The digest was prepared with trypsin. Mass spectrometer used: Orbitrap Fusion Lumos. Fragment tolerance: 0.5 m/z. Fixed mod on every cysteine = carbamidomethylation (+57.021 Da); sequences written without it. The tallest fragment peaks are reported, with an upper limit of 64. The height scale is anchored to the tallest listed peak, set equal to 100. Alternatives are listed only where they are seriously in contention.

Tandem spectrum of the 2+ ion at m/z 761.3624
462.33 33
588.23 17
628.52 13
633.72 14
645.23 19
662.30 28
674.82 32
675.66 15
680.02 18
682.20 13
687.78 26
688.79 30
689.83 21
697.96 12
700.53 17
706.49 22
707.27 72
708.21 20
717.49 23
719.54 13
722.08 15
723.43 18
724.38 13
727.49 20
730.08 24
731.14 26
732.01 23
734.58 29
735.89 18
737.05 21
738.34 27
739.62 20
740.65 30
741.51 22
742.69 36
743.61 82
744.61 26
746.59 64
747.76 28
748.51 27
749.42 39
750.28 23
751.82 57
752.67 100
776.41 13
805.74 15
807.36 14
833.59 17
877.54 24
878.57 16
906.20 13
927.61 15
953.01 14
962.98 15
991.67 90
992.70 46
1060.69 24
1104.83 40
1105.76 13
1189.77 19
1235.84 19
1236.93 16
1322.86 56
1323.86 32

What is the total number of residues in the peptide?
13 amino acid residues.

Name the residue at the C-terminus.
Residue: lysine (K).

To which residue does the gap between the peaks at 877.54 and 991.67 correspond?
Observed 114.13, residue mass 114.04, matched to asparagine (N).

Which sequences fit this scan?
AQSMINMGNIEWK (prob. 99%)

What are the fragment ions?
  462.33 y3
  628.52 b6-17
  746.59 y6
  747.76 y6 13C
  752.67 precursor-18^2
  776.41 b7
  833.59 b8
  877.54 y7
  878.57 y7 13C
  991.67 y8
  992.70 y8 13C
  1060.69 b10
  1104.83 y9
  1105.76 y9 13C
  1189.77 b11
  1235.84 y10
  1236.93 y10 13C
  1322.86 y11
  1323.86 y11 13C

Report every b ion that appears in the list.
b7, b8, b10 and b11.